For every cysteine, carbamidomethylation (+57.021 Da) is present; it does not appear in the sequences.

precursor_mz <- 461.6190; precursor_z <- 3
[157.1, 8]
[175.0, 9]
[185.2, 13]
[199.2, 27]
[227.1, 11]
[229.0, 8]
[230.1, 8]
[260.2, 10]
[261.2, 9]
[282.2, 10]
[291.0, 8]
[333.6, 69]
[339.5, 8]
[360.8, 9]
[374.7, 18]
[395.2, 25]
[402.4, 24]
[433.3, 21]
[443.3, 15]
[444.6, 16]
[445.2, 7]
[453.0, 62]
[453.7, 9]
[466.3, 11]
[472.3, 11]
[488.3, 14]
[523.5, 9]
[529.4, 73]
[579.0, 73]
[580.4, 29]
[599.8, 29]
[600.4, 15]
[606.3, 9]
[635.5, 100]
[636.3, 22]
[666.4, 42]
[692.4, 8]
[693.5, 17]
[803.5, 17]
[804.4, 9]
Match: LLKPQPAFDIIK
Est. probability: 0.99
Formula: C67H111N15O16; Share of listed intensity explained: 39%; Bond coverage: 7 of 11; Organism: Cutibacterium granulosum; Specificity: one end was not made by the enzyme
Interpreted peaks: 199.2: a2, 227.1: b2, 260.2: y2, 339.5: b6²⁺, 374.7: b7²⁺, 402.4: y7²⁺, 466.3: y8²⁺, 488.3: y4, 579.0: y10²⁺, 580.4: b5, 635.5: y5 or y11²⁺, 803.5: y7, 804.4: y7 iso1

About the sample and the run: Sample source (organism): Cutibacterium granulosum DSM 20700. The sample was digested using trypsin. Acquired on Orbitrap Fusion Lumos with CID. Fragment m/z values are accurate only to about 0.5.